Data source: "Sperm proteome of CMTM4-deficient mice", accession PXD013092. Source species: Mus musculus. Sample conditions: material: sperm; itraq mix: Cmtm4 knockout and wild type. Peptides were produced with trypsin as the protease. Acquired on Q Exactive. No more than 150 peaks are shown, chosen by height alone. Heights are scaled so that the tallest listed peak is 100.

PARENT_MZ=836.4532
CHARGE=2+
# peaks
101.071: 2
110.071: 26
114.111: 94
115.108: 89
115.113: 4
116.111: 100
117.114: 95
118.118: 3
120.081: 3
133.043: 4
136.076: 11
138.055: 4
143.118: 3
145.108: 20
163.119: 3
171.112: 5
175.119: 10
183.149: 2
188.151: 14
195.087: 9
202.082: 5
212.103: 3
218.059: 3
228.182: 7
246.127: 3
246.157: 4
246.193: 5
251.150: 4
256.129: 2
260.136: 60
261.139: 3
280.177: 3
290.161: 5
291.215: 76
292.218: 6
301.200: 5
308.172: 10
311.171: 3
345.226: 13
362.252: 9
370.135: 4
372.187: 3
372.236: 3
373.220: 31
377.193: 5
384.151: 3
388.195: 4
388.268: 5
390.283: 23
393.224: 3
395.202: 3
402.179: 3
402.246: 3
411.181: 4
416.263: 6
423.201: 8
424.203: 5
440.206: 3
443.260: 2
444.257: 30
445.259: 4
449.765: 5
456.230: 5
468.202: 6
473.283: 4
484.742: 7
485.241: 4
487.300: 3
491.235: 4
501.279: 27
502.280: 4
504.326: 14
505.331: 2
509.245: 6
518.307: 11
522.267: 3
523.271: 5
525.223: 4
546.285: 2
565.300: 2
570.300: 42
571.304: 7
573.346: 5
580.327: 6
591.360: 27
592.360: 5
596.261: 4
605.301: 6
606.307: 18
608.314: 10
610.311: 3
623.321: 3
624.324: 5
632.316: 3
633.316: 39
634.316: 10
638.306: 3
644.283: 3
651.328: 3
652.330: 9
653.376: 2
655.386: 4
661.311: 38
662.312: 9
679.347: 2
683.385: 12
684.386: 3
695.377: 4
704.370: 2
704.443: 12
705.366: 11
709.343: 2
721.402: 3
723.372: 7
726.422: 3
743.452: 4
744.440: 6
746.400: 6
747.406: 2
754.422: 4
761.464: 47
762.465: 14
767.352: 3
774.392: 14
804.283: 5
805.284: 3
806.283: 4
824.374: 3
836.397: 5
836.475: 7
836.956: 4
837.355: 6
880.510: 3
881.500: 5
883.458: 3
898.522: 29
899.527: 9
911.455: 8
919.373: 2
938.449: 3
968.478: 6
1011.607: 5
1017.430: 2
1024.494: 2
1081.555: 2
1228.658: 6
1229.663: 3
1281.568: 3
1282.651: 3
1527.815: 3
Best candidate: [+144.1021]-DLAGC[+57.0215]IHGLSNVK[+144.1021]
Confidence: 0.99
Chemical formula: C66[13C]6H122N20[15N]2O21S
Monoisotopic mass: 1670.9018 Da
Precursor error: -5.9 ppm
Intensity explained: 73%
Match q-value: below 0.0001
Order not fixed by the main ion series: none
Assigned peaks: 291.22 [y1], 390.28 [y2], 504.33 [y3], 591.36 [y4], 704.44 [y5], 761.46 [y6], 898.52 [y7], 449.77 [y7^2], 1011.61 [y8], 1228.66 [y10], 260.14 [b1], 373.22 [b2], 444.26 [b3], 501.28 [b4], 661.31 [b5], 774.39 [b6], 911.46 [b7], 456.23 [b7^2], 968.48 [b8], 484.74 [b8^2], 1081.56 [b9], 487.30 [y3-NH3], 573.35 [y4-H2O], 743.45 [y6-H2O], 744.44 [y6-NH3], 880.51 [y7-H2O], 881.50 [y7-NH3], 345.23 [a2], 416.26 [a3], 473.28 [a4], 633.32 [a5], 746.40 [a6], 883.46 [a7], 143.12 [int(GL-CO)], 171.11 [int(GL)], 195.09 [int(HG)], 202.08 [int(SN)], 218.06 [int(GC[+57.0215])], 251.15 [int(IH)], 308.17 [int(IHG)], 372.19 [int(GLSN)], 395.20 [int(HGLS)], 402.18 [int(LAGC[+57.0215])], 411.18 [int(C[+57.0215]IH)], 468.20 [int(GC[+57.0215]IH)], 110.07 [Imm-H], 133.04 [Imm-C(cam)], 145.11 [cleaved tag], 114.11 [reporter ion], 115.11 [reporter ion], 115.11 [reporter ion], 116.11 [reporter ion], 117.11 [reporter ion], 118.12 [reporter ion+i], 261.14 [b1+i], 292.22 [y1+i], 445.26 [b3+i], 485.24 [b8^2+i], 502.28 [b4+i], 505.33 [y3+i], 592.36 [y4+i], 634.32 [a5+i], 662.31 [b5+i], 747.41 [a6+i], 762.47 [y6+i], 899.53 [y7+i], 1229.66 [y10+i]